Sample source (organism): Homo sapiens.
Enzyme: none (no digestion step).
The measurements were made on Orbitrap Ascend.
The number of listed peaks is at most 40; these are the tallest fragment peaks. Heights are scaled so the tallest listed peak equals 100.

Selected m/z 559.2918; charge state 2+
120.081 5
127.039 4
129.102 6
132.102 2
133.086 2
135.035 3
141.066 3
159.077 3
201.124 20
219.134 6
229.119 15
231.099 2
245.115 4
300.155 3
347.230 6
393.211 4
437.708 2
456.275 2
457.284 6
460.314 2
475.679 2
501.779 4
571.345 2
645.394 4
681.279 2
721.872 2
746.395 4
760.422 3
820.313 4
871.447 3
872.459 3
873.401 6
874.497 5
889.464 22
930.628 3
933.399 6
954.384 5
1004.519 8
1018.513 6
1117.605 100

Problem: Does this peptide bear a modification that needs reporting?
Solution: Negative.

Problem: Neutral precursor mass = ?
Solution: Mass (neutral) 1116.569 Da, computed as (m/z − 1.00728) × 2.

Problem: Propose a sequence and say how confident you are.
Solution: VEEDGQLKSL
Estimated probability: 0.99
Alternative assignments: -

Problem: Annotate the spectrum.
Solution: {"y1": 132.10, "y2": 219.13, "y3": 347.23, "y4": 460.31, "y6": 645.39, "y7": 760.42, "y8": 889.46, "y9": 1018.51, "b2": 229.12, "y5-NH3": 571.35, "y8-H2O": 871.45, "a2": 201.12}

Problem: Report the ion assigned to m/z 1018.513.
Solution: The signal at m/z 1018.513 is annotated y9: the last 9 residues (EEDGQLKSL), charge 1+.